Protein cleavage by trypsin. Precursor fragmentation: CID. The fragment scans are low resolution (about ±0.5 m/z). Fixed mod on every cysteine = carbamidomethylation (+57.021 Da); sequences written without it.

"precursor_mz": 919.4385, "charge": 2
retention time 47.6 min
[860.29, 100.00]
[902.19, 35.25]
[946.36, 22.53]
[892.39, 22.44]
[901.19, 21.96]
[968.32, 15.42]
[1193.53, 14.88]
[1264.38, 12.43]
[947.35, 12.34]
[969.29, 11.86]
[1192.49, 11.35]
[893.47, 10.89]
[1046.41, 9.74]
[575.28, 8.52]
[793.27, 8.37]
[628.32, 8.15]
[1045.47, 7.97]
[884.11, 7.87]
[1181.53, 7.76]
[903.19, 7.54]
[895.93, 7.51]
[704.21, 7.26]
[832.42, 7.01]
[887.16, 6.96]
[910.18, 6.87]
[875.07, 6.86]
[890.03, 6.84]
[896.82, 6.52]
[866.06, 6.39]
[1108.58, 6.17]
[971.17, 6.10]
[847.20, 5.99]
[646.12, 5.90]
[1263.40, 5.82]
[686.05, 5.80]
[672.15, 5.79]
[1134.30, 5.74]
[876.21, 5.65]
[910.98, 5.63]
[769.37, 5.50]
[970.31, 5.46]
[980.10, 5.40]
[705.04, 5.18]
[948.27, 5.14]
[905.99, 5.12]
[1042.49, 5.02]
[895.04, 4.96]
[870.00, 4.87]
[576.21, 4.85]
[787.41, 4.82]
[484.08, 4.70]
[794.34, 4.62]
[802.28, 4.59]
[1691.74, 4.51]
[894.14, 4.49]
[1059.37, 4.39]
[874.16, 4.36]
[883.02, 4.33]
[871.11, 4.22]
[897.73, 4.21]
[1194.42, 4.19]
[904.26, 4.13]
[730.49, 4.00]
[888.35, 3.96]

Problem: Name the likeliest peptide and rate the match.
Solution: TAEAMAAFVNQEGGTNVK (secure)

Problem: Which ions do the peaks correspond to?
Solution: 704.21 = y7, 832.42 = y8, 946.36 = y9, 1045.47 = y10, 1192.49 = y11, 646.12 = b7, 793.27 = b8, 892.39 = b9, 1691.74 = b17, 860.29 = y17-H2O²⁺, 628.32 = b7-H2O, 575.28 = y6 or b6, 794.34 = b8 iso1, 893.47 = b9 iso1, 947.35 = y9 iso1

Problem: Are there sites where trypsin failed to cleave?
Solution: No missed sites.

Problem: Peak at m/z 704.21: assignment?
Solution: It is y7 at m/z 704.21: the last 7 residues (EGGTNVK), charge 1+.

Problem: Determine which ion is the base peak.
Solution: m/z 860.29 is y17-H2O²⁺: the last 17 residues (AEAMAAFVNQEGGTNVK), charge 2+ after loss of water.